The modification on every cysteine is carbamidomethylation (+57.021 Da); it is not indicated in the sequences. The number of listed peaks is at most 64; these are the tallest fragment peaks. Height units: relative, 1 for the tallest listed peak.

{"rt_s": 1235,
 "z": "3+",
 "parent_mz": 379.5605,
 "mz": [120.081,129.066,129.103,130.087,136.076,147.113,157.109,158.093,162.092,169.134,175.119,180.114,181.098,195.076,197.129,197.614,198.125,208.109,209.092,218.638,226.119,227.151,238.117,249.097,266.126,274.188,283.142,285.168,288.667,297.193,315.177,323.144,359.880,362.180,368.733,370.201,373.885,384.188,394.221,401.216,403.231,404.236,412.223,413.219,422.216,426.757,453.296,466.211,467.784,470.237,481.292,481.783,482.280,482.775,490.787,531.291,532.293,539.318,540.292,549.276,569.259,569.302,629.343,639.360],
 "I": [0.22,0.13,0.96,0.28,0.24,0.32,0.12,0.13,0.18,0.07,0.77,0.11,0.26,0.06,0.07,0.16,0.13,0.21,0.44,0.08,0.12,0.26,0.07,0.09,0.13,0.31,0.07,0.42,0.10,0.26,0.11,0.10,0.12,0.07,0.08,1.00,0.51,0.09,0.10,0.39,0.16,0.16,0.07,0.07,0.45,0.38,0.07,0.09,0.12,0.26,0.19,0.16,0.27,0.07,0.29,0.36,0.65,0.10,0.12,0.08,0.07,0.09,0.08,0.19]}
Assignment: RQPVVRPER
ID confidence: 99%
Modified residues: none | Error: +2.0 ppm | Explained intensity: 28% | Measured neutral mass: 1135.660 Da
What each peak is: y1-H2O 157.109; y1-NH3 158.093; y1 175.119; b2 285.168; b6(2+) 368.733; prec-NH3(3+) 373.885; y3-NH3 384.188; y3 401.216; y7(2+) 426.757; a4 453.296; b4 481.292; b8(2+) 481.783; y8(2+) 490.787; y4-NH3 540.292; y5-NH3 639.360

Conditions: In terms of species, the sample is from Bombyx mori. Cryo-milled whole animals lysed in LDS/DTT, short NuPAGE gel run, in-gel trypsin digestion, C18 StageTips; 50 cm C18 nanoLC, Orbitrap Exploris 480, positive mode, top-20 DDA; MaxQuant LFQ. Conditions of this sample: material: whole animal; time: pupa, day 3 post-pupation; stage: pupa. Digestion was done with trypsin. Instrument: Orbitrap Exploris 480; fragmentation: HCD.